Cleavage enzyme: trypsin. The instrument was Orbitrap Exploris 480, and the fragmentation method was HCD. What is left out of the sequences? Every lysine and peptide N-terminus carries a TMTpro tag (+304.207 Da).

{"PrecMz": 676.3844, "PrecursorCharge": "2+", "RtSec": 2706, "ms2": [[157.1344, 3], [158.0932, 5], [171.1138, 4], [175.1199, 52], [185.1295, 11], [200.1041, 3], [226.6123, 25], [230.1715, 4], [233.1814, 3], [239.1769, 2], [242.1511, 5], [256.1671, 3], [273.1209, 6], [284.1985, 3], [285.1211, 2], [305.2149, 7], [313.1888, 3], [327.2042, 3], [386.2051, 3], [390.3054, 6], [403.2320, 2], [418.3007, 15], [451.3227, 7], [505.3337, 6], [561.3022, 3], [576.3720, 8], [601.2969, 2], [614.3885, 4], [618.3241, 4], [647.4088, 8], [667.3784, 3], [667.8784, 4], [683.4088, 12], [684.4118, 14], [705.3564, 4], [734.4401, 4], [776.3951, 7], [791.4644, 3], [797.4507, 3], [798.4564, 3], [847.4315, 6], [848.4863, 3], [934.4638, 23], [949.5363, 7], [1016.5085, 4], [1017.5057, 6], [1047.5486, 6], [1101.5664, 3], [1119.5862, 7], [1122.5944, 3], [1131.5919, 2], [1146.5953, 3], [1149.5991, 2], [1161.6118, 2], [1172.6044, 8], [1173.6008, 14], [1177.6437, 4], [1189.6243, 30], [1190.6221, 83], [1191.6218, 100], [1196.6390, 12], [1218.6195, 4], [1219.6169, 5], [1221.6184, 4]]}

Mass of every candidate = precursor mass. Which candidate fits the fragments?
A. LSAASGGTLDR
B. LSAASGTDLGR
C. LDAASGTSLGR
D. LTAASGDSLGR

A, sequence LSAASGGTLDR. Per candidate, the matched b and y ions number 17 for A, 14 for B, 4 for C and 4 for D.

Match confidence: very strong, 99%
Matched peaks:
175.1199 → y1
403.2320 → y3
561.3022 → y5
618.3241 → y6
705.3564 → y7
776.3951 → y8
847.4315 → y9
934.4638 → y10
418.3007 → b1
505.3337 → b2
576.3720 → b3
647.4088 → b4
734.4401 → b5
791.4644 → b6
848.4863 → b7
949.5363 → b8
1177.6437 → b10
158.0932 → y1-NH3
273.1209 → y2-NH3
386.2051 → y3-NH3
601.2969 → y6-NH3
390.3054 → a1
667.3784 → p-H2O++
305.2149 → tag ion
667.8784 → p-H2O++ isotope